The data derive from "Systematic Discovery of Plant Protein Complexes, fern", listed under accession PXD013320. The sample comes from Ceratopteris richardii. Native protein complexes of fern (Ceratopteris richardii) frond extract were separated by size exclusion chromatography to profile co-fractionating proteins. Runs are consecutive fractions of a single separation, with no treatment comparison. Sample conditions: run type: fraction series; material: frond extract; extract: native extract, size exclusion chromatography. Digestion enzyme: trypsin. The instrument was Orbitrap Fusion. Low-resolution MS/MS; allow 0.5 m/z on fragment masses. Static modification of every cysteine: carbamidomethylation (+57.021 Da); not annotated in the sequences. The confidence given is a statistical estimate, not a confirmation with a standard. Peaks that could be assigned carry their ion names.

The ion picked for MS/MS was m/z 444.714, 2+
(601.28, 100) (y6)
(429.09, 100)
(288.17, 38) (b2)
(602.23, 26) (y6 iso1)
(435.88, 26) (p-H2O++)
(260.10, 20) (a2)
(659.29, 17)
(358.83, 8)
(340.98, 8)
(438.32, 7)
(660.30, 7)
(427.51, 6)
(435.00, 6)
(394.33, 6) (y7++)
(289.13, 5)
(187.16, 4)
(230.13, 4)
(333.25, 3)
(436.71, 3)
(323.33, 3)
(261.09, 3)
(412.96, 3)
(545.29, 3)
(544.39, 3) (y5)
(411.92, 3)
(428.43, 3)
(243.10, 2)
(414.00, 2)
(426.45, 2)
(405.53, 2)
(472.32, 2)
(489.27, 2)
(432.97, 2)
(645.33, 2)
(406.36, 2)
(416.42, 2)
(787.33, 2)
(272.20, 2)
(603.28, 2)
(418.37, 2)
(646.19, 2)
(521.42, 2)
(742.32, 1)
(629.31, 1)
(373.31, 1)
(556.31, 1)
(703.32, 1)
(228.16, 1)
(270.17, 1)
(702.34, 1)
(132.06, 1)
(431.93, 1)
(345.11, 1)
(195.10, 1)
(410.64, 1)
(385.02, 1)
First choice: TWGGNPEK
P(correct): 0.95
Alternative assignments: none
PTMs: none
Elemental formula: C39H57N11O13
Bond coverage: 3 of 7
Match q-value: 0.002
Source protein: Fructose-bisphosphate aldolase (KP509_10G074300, A0A8T2U2Q9)
Organism: Ceratopteris richardii
Stretches of unproven order: G4-K8